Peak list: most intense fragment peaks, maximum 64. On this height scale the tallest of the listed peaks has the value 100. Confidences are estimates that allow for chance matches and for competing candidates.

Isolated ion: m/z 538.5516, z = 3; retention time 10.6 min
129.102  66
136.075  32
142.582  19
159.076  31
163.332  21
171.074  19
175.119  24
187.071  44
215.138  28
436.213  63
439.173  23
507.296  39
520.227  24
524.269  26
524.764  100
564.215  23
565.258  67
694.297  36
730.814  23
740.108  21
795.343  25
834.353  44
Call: ADSEESAETEESSSR (fairly confident)
PTMs: none
Chemical formula: C60H96N18O34
Calculated mass: 1612.6336 Da
Error: -0.4 ppm
Matched intensity: 36%
Bond coverage: 6 of 14
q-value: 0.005
From protein: Nucleolar protein dao-5 (dao-5, Q9XVS4)
Position in protein: 856-870
Organism: Caenorhabditis elegans
Fragment annotation: 175.12 [y1]; 436.21 [y4]; 565.26 [y5]; 694.30 [y6]; 795.34 [y7]; 187.07 [b2]; 159.08 [a2]

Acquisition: The sample originates from Caenorhabditis elegans. The sample: material: embryos; treatment: heat stress (26 °C); extract: GFP-Trap immunoprecipitation. Proteolytic enzyme: trypsin. Acquisition details: instrument Orbitrap Exploris 480, fragmentation HCD.